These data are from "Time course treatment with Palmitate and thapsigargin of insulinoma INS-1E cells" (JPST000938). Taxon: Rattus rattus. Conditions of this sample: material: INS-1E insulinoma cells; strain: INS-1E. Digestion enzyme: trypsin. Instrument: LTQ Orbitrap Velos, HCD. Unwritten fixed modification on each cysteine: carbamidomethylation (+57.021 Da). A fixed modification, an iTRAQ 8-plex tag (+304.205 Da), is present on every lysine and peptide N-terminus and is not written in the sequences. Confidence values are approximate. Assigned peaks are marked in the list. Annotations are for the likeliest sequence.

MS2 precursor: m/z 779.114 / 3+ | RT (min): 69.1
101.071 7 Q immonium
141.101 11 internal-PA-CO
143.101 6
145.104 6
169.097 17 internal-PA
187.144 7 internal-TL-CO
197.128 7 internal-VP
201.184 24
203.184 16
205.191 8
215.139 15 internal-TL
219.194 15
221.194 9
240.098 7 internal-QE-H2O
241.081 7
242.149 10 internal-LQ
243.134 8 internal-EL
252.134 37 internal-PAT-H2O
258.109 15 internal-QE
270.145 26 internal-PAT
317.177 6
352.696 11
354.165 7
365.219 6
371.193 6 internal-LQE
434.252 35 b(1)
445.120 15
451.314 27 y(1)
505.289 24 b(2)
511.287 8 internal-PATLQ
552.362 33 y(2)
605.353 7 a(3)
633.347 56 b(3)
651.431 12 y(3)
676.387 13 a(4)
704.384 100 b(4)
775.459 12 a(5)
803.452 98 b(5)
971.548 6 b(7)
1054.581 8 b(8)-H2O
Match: EAQAVPATLQELEVTK
Estimated probability: 99%
Mods: only the fixed ones | Molecular formula: C89[13C]14H175N25[15N]2O33 | Explained intensity: 82% | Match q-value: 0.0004 | Precursor neutral mass: 2334.320 Da | Order taken from the database: P6-A7, T8-E13